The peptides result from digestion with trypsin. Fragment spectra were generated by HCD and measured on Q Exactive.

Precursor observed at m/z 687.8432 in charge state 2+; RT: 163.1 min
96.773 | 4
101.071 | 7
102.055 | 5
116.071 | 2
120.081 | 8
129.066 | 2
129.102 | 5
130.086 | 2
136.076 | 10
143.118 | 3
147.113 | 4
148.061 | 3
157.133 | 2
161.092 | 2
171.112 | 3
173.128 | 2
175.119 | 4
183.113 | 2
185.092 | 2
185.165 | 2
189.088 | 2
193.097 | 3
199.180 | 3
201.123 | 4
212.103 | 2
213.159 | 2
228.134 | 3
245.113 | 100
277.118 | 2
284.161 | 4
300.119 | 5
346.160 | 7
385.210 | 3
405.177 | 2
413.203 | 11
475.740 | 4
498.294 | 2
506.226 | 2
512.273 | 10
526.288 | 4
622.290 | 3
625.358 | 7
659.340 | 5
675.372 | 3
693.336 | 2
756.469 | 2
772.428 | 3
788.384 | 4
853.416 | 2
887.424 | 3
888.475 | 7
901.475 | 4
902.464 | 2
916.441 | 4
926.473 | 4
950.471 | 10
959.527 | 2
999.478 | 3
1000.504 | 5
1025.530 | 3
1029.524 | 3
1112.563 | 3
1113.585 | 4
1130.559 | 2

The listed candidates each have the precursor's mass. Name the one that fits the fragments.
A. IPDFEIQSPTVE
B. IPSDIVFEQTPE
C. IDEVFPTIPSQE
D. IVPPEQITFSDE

Option: B; peptide: IPSDIVFEQTPE.

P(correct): 0.95
Identified fragments:
  101.071 immonium Q
  102.055 immonium E
  120.081 immonium F
  148.061 y1
  185.092 int PS
  185.165 int IV-CO
  213.159 int IV
  245.113 y2
  277.118 int FE
  300.119 int PSD
  346.160 y3
  385.210 a4
  405.177 int FEQ
  413.203 b4
  498.294 a5
  506.226 int FEQT
  512.273 int PSDIV
  526.288 b5
  625.358 b6
  659.340 int PSDIVF
  772.428 b7
  901.475 b8
  1029.524 b9
  1112.563 b10-H2O
  1130.559 b10